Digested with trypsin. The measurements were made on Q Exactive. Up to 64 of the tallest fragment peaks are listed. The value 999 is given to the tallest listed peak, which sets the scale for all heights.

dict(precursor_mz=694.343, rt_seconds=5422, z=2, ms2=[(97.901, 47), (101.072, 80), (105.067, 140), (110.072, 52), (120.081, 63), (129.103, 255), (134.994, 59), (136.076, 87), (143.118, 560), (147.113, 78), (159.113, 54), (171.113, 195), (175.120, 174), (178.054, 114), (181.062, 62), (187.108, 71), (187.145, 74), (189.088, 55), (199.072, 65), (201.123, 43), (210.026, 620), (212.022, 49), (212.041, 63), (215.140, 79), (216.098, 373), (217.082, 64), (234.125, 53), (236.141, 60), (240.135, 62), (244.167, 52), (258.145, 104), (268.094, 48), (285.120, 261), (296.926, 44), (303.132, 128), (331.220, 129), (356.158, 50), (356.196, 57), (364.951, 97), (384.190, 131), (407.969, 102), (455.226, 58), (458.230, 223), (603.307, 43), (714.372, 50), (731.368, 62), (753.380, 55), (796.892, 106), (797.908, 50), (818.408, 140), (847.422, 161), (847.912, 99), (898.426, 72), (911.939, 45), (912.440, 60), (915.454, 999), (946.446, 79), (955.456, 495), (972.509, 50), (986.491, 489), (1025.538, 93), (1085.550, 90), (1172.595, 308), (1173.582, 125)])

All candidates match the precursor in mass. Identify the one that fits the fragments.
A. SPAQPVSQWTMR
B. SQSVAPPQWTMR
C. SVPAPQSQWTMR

Option: B; peptide: SQSVAPPQWTMR. The b and y ion matches total 2 for A, 9 for B and 2 for C.

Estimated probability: 99%
Interpreted peaks:
175.120  y1
818.408  y6
915.454  y7
458.230  y7 2+
986.491  y8
1085.550  y9
1172.595  y10
216.098  b2
303.132  b3
898.426  y7-NH3
199.072  b2-NH3
285.120  b3-H2O
384.190  b4-H2O
455.226  b5-H2O
240.135  internal SVA-H2O
258.145  internal SVA
101.072  Q immonium